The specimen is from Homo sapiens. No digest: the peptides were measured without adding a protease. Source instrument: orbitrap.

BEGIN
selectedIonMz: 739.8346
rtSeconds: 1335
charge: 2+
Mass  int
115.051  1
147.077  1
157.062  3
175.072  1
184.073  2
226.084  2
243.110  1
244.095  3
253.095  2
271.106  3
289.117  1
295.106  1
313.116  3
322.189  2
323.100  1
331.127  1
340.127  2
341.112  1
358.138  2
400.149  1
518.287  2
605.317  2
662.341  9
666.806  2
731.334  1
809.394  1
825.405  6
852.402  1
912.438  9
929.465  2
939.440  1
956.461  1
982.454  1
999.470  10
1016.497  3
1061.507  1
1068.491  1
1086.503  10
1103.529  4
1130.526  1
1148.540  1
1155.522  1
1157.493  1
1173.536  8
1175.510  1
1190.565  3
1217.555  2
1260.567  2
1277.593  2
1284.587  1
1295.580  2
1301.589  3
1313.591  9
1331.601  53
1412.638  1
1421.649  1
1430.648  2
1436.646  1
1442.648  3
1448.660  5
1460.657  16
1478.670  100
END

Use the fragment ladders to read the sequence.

The precursor ion at m/z 739.8346 carries charge 2+, so its neutral mass is 1477.655 Da.

The y ions, taken from the C-terminus, build up from water plus a proton (19.018):
y2 322.189: +303.171 = perhaps F + R (order unknown)
y ion 929.465: +607.276 = a gap, left open
y ion 1016.497: +87.032 = S
y ion 1103.529: +87.032 = S
y ion 1190.565: +87.036 = S
y ion 1277.593: +87.028 = S
y ion 1421.649: +144.056 = perhaps G + S (order unknown)
Between the last y ion and the whole peptide (MH+): 57.01 = G

With a proton (1.007) as the starting point, the b ladder from the N-terminus reads:
b ion 115.051: +114.044 = tentatively N, or G + G
b ion 289.117: +174.066 = perhaps A + C, or S + S (order unknown)
b ion 1157.493: +868.376 = a gap, left open
b ion 1313.591: +156.098 = R
Beyond the last b ion, up to the whole peptide (MH+, less water): 147.06 = F

From b 115.051, y 1421.649 and the neutral mass: 57.03 = G
From b 115.051, y 1277.593 and the neutral mass: 87.03 = S

That gives GGSSSSS(607.276 Da)RF; these steps do not settle the rest.

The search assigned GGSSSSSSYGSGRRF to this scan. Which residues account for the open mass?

SYGSGR weighs 607.271, for the gap of 607.276.
Calculated mass 1477.655 Da; observed 1477.655 Da.

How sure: 99%
Peaks accounted for:
115.05	b2
184.07	b3-H2O
271.11	b4-H2O
289.12	b4
322.19	y2
358.14	b5-H2O
518.29	y4-NH3
605.32	y5-NH3
662.34	y6-NH3
825.41	y7-NH3
912.44	y8-NH3
929.47	y8
999.47	y9-NH3
1016.50	y9
1086.50	y10-NH3
1103.53	y10
1157.49	b13
1173.54	y11-NH3
1190.57	y11
1260.57	y12-NH3
1277.59	y12
1295.58	b14-H2O
1313.59	b14
1421.65	y14
1478.67	precursor